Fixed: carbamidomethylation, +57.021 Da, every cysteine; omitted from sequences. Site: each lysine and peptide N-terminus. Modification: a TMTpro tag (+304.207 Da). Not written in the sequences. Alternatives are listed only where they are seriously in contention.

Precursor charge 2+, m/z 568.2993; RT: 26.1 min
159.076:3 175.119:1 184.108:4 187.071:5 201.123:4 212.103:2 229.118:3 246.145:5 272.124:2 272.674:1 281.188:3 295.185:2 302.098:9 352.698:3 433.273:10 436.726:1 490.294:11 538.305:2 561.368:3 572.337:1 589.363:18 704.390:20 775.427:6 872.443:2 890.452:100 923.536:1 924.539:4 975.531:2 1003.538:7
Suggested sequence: QGVDADIN
Est. probability: 99%
Competing matches: none close
Theoretical neutral mass: 1134.5842 Da | Error: -0.1 ppm | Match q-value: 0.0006 | Source protein: Keratin, type I cytoskeletal 9 (KRT9, P35527) | Position in protein: 251-258 | Species: Homo sapiens | Observed mass: 1134.584 Da | Termini: one end was not made by the enzyme | Order not shown by the fragments: none
Peak annotations: 246.15 = y2, 433.27 = b1, 490.29 = b2, 589.36 = b3, 704.39 = b4, 775.43 = b5, 890.45 = b6, 1003.54 = b7, 229.12 = y2-NH3, 572.34 = b3-NH3, 872.44 = b6-H2O, 561.37 = a3, 159.08 = int DA-CO, 187.07 = int DA, 272.12 = int GVD, 302.10 = int DAD

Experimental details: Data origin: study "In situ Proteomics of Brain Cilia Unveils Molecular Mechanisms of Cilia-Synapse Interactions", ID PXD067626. Sample: Mus musculus. The peptides come from proteins digested with trypsin. Precursor fragmentation: HCD.